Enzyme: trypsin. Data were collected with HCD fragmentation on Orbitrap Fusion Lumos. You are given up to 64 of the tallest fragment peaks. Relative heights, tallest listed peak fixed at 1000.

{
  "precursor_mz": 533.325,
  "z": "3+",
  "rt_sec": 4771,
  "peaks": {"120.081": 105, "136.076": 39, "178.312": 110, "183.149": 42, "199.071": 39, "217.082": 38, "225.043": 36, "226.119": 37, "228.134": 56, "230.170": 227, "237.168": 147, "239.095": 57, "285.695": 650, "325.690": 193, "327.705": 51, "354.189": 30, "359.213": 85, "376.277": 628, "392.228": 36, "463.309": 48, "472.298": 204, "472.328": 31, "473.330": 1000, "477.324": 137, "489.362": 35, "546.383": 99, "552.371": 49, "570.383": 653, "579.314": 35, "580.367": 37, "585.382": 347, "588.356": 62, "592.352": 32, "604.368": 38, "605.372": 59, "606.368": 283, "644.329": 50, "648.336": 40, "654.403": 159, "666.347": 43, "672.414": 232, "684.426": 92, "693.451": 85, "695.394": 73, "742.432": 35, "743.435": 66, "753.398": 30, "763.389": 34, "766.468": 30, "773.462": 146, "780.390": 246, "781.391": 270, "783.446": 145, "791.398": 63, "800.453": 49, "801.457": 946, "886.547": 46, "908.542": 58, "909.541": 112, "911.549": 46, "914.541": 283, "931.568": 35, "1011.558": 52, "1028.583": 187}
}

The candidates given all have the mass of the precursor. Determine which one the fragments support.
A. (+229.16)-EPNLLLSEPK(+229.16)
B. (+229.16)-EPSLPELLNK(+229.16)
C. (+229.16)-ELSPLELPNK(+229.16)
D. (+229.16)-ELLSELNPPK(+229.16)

D fits best. For the b and y ions, the match counts are 4 for A, 2 for B, 3 for C and 13 for D.

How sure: 0.99
Peak annotations: 473.330: y2, 801.457: b5, 570.383: y3, 285.695: y3^2, 376.277: y1, 585.382: b3, 914.541: b6, 672.414: b4, 230.170: tag ion, 472.298: b2, 1028.583: b7, 654.403: b4-18, 237.168: y2^2, 773.462: a5, 783.446: b5-18, 684.426: y4, 359.213: b1, 908.542: y6-18, 228.134: LN internal, 1011.558: b7-17, 552.371: y3-18, 886.547: a6, 199.071: SE-18 internal, 217.082: SE internal